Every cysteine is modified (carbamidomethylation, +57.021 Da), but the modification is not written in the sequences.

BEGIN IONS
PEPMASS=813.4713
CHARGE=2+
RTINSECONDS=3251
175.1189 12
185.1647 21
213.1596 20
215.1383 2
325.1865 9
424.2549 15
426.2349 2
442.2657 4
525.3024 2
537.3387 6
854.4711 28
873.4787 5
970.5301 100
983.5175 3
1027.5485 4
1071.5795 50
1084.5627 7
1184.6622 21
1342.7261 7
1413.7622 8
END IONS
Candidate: VLAGTITPGTELINAR
Est. probability: 0.90
Modified residues: none
Precursor error: +8.1 ppm
Cleavages seen: 7 of 15
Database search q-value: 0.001
Order not shown by the fragments: V1-L2, G4-T5, G9-A15
Peak assignments:
| m/z | ion |
|---|---|
| 175.12 | y(1) |
| 873.48 | y(8) |
| 970.53 | y(9) |
| 1071.58 | y(10) |
| 1184.66 | y(11) |
| 1342.73 | y(13) |
| 1413.76 | y(14) |
| 213.16 | b(2) |
| 442.27 | b(5) |
| 424.25 | b(5)-H2O |
| 537.34 | b(6)-H2O |
| 185.16 | a(2) |
| 215.14 | int(TI) |

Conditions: Digestion of the proteins employed trypsin. Instrument for these spectra: Q Exactive HF.